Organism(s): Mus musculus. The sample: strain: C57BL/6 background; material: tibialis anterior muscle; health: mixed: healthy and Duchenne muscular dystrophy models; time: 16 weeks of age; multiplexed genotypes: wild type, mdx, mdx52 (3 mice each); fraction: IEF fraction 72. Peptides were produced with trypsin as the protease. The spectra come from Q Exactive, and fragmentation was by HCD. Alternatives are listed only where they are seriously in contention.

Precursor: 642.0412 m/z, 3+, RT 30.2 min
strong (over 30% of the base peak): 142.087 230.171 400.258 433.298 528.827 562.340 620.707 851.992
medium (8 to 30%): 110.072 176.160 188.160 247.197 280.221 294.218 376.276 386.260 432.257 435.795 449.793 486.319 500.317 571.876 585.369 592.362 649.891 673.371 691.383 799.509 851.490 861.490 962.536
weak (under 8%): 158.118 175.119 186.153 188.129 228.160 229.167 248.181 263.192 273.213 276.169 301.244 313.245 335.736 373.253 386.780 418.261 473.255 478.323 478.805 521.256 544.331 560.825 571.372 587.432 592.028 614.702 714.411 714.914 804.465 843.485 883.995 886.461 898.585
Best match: [TMT6plex]-K[TMT6plex]M[Oxidation]EVTGLEEGK[TMT6plex] (very strong)
Modified residues: a TMT 6/10/11-plex tag on the N-terminus, a TMT 6/10/11-plex tag on K1, oxidation on M2 and a TMT 6/10/11-plex tag on K11 | Elemental formula: C75[13C]12H149N16[15N]3O26S | Intensity explained: 45% | Cleavages seen: 9 of 10 | Source protein: Titin (Ttn, A2ASS6) | Taxon: Mus musculus | Measured neutral mass: 1923.102 Da | Peptide ends: one end was not made by the enzyme | Order taken from the database: M2-E3
Interpreted peaks: {"376.276": "y1 +K[TMT6plex]", "433.298": "y2 +G", "562.340": "y3 +E", "691.383": "y4 +E", "804.465": "y5 +L", "861.490": "y6 +G", "962.536": "y7 +T", "587.432": "b1 +[TMT6plex]-K[TMT6plex]", "294.218": "b1^2+", "432.257": "b3^2+ +M[Oxidation]E", "560.825": "b6^2+ +VTG", "544.331": "y3-H2O", "673.371": "y4-H2O", "843.485": "y6-H2O", "473.255": "y7-NH3^2+", "799.509": "b3-CH4SO", "620.707": "prec-CH4SO^3+", "230.171": "intact tag"}